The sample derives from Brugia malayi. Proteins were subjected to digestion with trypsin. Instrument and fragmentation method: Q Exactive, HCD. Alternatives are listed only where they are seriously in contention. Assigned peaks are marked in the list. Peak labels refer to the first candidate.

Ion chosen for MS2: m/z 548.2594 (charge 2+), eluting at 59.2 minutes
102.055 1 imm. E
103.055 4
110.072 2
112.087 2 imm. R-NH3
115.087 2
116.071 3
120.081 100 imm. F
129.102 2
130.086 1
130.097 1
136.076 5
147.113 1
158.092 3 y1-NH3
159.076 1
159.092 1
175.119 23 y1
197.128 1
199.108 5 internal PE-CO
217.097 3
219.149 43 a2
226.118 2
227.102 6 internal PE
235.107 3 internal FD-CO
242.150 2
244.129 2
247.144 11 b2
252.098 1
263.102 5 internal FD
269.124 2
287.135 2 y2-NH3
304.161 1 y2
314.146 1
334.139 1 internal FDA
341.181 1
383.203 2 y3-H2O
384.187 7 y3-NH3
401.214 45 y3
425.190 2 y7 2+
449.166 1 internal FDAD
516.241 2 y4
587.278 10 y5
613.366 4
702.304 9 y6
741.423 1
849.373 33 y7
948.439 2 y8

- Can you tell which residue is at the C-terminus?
  Arginine, symbol R.

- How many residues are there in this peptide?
  Residue count: 9.

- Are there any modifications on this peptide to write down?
  No, none.

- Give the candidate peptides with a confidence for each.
  FVFDADPER (very strong)